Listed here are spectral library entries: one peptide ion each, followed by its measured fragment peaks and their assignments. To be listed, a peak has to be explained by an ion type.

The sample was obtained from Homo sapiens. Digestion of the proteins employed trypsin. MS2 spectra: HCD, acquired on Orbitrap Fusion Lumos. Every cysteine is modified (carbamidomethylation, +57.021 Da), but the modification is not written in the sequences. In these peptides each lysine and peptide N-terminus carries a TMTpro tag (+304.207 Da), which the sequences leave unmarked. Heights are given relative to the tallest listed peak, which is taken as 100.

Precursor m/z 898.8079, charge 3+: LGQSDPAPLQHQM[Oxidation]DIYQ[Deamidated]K
110.0712 11 Imm-H
183.1488 5 PL-CO internal
211.1436 4 PL internal
266.1243 5 QH internal
305.2140 8 whole tag
339.2024 13 PLQ internal
390.3032 6 a1
418.2985 18 b1
451.3199 21 y1
475.3203 4 b2
476.2609 3 PLQH internal
507.2923 3 PAPLQ internal
580.3625 16 y2
603.3785 9 b3
604.3199 3 PLQHQ internal
614.8139 3 y7-H2O 2+
644.3514 4 PAPLQH internal
660.3497 7 y8-CH4SO 2+
690.4103 7 b4
692.3488 12 y8 2+
724.8940 7 b11 2+
743.4259 32 y3
747.3713 4 y9-H2O 2+
787.4250 4 b5-H2O
788.9234 10 b12 2+
805.4372 100 b5
829.4473 17 y11-CH4SO 2+
852.9388 3 y11-NH3 2+
856.5103 17 y4
861.4465 22 y11 2+
877.4745 23 prec-CH4SO 3+
887.9557 8 y12-H2O 2+
893.1339 6 prec-NH3 3+
902.4892 5 b6
913.4916 19 y13-CH4SO 2+
919.9543 10 b14 2+
936.9797 2 y13-NH3 2+
945.4916 18 y13 2+
955.5154 3 b7-H2O
971.5366 15 y5
973.5264 56 b7
976.4973 3 b15 2+
1054.5740 21 y6-CH4SO
1118.5715 9 y6
1155.6672 4 a9
1182.6323 13 y7-CH4SO
1183.6584 14 b9
1228.6219 3 y7-H2O
1229.6162 4 y7-H2O isotope
1246.6289 10 y7
1283.7261 4 a10
1311.7211 18 b10
1319.6902 11 y8-CH4SO
1383.6906 6 y8
1448.7787 3 b11
1494.7258 2 y9-NH3
1657.8831 4 y11-CH4SO
Probability correct: 99%